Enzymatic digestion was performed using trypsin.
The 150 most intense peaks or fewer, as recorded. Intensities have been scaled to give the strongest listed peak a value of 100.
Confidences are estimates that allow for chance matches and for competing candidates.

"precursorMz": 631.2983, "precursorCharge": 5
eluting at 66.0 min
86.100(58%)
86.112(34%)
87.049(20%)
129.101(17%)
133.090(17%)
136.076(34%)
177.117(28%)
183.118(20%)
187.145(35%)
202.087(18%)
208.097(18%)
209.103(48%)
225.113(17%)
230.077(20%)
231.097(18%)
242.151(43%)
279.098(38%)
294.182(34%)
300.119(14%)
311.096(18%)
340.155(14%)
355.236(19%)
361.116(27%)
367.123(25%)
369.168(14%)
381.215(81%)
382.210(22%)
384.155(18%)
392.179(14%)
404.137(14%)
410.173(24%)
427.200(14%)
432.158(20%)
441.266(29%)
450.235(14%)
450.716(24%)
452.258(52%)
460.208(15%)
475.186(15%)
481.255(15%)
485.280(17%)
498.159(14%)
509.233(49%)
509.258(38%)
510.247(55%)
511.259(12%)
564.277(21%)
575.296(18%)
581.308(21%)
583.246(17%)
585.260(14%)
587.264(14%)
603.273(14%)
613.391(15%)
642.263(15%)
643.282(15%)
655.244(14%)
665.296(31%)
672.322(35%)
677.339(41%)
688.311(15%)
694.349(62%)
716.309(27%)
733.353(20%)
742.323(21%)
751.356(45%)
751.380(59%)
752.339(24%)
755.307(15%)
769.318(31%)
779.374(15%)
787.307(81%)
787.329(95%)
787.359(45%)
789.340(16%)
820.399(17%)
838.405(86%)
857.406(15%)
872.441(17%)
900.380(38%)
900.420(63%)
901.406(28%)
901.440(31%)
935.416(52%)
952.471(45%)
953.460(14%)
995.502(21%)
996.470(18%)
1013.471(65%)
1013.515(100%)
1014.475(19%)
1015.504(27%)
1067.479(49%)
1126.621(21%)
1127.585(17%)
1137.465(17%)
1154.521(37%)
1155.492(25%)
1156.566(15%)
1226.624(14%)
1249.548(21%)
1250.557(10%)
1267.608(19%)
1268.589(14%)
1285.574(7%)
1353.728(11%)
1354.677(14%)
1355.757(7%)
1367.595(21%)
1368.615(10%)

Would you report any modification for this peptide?
No, none.

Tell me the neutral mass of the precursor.
The expression (m/z − 1.00728) × 5 evaluates to 3151.455 Da.

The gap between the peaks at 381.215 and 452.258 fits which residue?
The interval measures 71.043 and matches alanine (A), residue mass 71.037.

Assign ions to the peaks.
294.18 y2 +FK | 381.22 y3 +S | 452.26 y4 +A | 694.35 y6 +NQ | 751.38 y7 +G | 838.41 y8 +S | 1067.48 y10 +DN | 1154.52 y11 +S | 1267.61 y12 +L | 900.38 y17²⁺ | 209.10 b2 +AH | 410.17 b4 +SN | 509.26 b5 +V | 672.32 b6 +Y | 787.33 b7 +D | 900.42 b8 +L | 450.72 b8²⁺ | 1013.52 b9 +L | 1353.73 b12 +LQV | 857.41 b15²⁺ +MDN | 677.34 y6-NH3 | 733.35 y7-H2O | 820.40 y8-H2O | 935.42 y9-NH3 | 1137.47 y11-NH3 | 769.32 b7-H2O | 995.50 b9-H2O | 996.47 b9-NH3 | 481.26 a5 | 355.24 internal LLQ | 361.12 internal MDN | 432.16 internal MDNA | 136.08 imm Y

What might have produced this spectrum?
  AHSNVYDLLLQVMDNATLSDNSGNQASFK | 0.99

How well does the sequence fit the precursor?
Calculation gives m/z 631.3049, hence an error of -10.4 ppm.

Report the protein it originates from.
Chaperone protein ClpB (BIZ48_02615, A0A1Q9JAK5, Helicobacter pylori), residues 557 to 585.